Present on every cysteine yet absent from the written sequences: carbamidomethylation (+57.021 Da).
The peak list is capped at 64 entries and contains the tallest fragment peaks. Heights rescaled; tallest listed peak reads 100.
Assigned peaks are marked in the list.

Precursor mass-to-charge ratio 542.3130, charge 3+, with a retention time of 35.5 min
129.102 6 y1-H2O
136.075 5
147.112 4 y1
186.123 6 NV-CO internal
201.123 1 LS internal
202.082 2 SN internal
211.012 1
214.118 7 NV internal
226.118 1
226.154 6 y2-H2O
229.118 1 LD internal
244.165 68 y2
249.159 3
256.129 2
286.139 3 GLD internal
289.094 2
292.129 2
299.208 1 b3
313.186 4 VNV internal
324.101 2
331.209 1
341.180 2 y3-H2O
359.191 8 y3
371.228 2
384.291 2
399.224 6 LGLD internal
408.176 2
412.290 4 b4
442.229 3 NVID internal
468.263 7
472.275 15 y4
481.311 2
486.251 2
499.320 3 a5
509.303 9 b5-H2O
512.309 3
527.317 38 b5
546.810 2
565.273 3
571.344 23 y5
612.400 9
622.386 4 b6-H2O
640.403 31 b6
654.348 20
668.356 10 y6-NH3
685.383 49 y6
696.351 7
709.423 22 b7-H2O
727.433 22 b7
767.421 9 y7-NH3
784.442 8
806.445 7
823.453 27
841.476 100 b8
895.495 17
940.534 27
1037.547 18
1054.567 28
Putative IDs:
1. KLGLDLSNVNVIDPK, 0.99
Modifications: none; Formula: C72H125N19O23; Cleavages seen: 12 of 14; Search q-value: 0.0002; Neutral mass: 1623.917 Da; Residues the ladder does not order: K1-G3

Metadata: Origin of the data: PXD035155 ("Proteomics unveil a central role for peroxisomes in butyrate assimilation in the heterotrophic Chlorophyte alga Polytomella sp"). Taxonomy: Polytomella sp. SAG 198.80. Recorded for this sample: strain: SAG 198.80; material: cells; medium: HBP medium with butyrate (1 gC/L); time: exponential growth phase. The proteins underwent trypsin digestion. Instrument used: Q Exactive HF.